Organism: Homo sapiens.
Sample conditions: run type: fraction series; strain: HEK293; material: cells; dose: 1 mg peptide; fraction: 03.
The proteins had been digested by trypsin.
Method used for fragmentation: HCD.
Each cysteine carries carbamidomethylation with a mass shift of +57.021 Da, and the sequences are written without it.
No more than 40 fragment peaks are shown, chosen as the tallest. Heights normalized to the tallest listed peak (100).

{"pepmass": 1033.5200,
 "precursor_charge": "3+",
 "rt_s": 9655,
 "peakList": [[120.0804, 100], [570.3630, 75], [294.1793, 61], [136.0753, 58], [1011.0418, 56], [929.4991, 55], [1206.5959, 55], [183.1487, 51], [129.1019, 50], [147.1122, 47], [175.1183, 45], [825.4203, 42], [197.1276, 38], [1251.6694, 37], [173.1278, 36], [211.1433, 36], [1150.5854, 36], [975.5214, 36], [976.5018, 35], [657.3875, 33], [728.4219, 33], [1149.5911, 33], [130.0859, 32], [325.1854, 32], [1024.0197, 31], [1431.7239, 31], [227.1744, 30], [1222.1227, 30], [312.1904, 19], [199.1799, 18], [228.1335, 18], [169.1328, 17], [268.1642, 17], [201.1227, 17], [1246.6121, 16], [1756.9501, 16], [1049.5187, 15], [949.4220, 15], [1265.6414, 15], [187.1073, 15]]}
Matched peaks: 147.1122 y_1+ | 570.3630 y_5+ | 657.3875 y_6+ | 929.4991 y_9+ | 1149.5911 y_11+ | 1206.5959 y_12+ | 728.4219 b_7+ | 129.1019 y_1-H2O+ | 130.0859 y_1-NH3+ | 1246.6121 b_11-NH3+ | 1431.7239 b_13-H2O+ | 294.1793 int. TLP-H2O | 312.1904 int. TLP | 325.1854 int. PVQ | 120.0804 Imm-F | 136.0753 Imm-Y | 1150.5854 y_11+ iso1
Peptide: LGTLPVFMEQFSVPITMGGYSNASPVQVK as its M+1 isotope 70%; alternatively LGTLPVFMEQ(deam)FSVPITMGGYSNASPVQVK 20%
The extra dalton could be deamidation or an isotope peak.
Protein's organism: Homo sapiens
Measured neutral mass: 3097.538 Da (M+1 peak)